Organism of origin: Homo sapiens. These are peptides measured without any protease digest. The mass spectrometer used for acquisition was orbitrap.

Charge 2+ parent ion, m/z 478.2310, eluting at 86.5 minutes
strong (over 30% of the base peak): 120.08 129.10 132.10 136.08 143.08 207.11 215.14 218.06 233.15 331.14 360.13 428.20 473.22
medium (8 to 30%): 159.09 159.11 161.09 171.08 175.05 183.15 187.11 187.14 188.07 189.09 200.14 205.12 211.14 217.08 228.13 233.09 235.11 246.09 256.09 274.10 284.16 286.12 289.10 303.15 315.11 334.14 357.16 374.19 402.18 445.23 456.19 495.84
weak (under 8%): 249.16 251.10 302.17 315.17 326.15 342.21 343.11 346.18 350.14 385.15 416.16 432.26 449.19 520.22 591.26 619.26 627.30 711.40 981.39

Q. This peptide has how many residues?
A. Number of residues: 9.

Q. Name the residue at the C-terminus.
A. The residue is leucine or isoleucine (L/I).

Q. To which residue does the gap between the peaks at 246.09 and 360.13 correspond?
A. For a gap of 114.04, the match is asparagine (N), with residue mass 114.04.

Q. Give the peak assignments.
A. 136.08 [immonium Y], 132.10 [y1+], 143.08 [b2+], 233.15 [y2+], 331.14 [int(CNI)], 360.13 [b4+], 215.14 [y2-H2O+], 473.22 [b5+], 445.23 [a5+], 289.10 [int(ACN)], 402.18 [int(ACNI)], 456.19 [b5-NH3+], 246.09 [b3+], 343.11 [b4-NH3+], 302.17 [y3-H2O+], 619.26 [b6-NH3+]

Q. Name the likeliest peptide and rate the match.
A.
1. AACNIYSTL [99%]

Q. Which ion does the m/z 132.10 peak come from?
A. Peak at m/z 132.10, assigned y1+: the last residue (L), charge 1+.

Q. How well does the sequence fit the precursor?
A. The calculated m/z is 478.2313, so the error is -0.6 ppm.